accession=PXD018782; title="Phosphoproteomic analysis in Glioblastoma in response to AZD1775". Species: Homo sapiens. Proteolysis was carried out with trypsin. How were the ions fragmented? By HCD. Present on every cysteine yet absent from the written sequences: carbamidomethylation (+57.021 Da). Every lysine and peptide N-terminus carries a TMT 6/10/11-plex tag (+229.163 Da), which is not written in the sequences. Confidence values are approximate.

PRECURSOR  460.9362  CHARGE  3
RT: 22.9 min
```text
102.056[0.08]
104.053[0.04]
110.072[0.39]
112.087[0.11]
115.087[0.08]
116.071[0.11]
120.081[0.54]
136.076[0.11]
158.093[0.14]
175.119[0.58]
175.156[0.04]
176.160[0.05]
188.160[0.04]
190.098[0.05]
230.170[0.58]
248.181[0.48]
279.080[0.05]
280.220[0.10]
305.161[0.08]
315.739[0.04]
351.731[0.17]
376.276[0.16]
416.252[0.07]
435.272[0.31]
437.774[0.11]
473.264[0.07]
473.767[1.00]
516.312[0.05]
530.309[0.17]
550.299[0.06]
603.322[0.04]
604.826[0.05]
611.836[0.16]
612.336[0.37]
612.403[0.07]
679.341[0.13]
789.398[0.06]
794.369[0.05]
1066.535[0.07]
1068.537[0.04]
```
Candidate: KDEDLFR
Certainty: almost certain, 99%
Modifications: only the fixed ones; Explained intensity: 59%; Bonds covered: 6 of 6; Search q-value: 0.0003; From protein: Barrier-to-autointegration factor (BANF1, O75531); Position in protein: 54-60; Observed mass: 1379.787 Da; Stretches of unproven order: none
Identified fragments:
imm E 102.056
imm R-NH3 112.087
imm F 120.081
y_1-NH3+ 158.093
y_1+ 175.119
cleaved tag 230.170
y_2-NH3+ 305.161
b_2++ 351.731
b_3++ 416.252
y_3+ 435.272
b_4++ 473.767
b_5++ 530.309
y_4+ 550.299
y_5+ 679.341
y_6+ 794.369